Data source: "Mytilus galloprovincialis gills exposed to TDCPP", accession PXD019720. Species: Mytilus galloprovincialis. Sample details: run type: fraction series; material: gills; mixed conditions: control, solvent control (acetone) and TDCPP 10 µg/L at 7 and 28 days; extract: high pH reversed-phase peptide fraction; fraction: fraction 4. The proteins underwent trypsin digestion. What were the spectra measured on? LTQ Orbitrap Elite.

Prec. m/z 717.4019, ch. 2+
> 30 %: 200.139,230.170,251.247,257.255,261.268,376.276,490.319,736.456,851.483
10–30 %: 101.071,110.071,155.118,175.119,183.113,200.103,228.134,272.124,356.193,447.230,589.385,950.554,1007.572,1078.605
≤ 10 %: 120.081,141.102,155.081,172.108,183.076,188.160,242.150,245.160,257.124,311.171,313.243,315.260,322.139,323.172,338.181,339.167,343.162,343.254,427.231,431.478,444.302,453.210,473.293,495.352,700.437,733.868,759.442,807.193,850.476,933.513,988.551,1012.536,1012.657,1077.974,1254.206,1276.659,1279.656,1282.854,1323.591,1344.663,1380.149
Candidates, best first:
#1 NIQAGVDFVNK(tmt) | 0.99
PTMs: a TMT 6/10/11-plex tag on K11
Matched intensity: 54%
Bond coverage: 9 of 10
Protein match: Malate dehydrogenase (MGAL_10B042068, A0A8B6C2Y2)
Protein positions: 330-340
Fragment ions: 376.276 = y1 | 490.319 = y2 | 589.385 = y3 | 736.456 = y4 | 851.483 = y5 | 950.554 = y6 | 1007.572 = y7 | 1078.605 = y8 | 228.134 = b2 | 356.193 = b3 | 427.231 = b4 | 473.293 = y2-NH3 | 338.181 = b3-H2O | 339.167 = b3-NH3 | 200.139 = a2 | 172.108 = int(QA-CO) | 200.103 = int(QA) | 242.150 = int(IQ) | 257.124 = int(QAG) | 272.124 = int(GVD) | 343.162 = int(AGVD) | 101.071 = immonium Q | 120.081 = immonium F | 230.170 = intact tag